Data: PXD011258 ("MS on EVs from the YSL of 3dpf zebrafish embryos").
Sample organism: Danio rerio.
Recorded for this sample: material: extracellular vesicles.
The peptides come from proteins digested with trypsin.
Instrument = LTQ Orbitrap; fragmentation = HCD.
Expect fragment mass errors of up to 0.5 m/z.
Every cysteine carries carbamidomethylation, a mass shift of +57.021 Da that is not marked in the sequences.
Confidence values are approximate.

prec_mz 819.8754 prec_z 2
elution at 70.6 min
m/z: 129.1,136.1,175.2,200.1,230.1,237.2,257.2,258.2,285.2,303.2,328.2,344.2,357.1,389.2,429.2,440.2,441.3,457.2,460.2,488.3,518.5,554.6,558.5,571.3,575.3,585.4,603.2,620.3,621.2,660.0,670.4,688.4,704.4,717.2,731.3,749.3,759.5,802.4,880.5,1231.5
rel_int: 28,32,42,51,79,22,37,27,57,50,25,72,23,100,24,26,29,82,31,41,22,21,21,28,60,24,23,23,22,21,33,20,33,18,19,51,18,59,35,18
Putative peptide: TQNIYEMQEAGAQGV
Confidence: 99%
Mods: none
Calculated mass: 1637.7355 Da
Precursor error: +0.4 ppm
Intensity explained: 45%
Cleavages seen: 8 of 14
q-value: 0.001
Observed mass: 1637.736 Da
Peptide ends: one end was not made by the enzyme
Ions assigned: 136.1 = immonium Y, 175.2 = y2+, 230.1 = b2+, 285.2 = y3-H2O+, 303.2 = y3+, 344.2 = b3+, 357.1 = y4-NH3+, 429.2 = a4+, 440.2 = b4-NH3+, 457.2 = b4+, 603.2 = b5-NH3+, 620.3 = b5+, 731.3 = b6-H2O+, 749.3 = b6+, 759.5 = y8+, 880.5 = b7+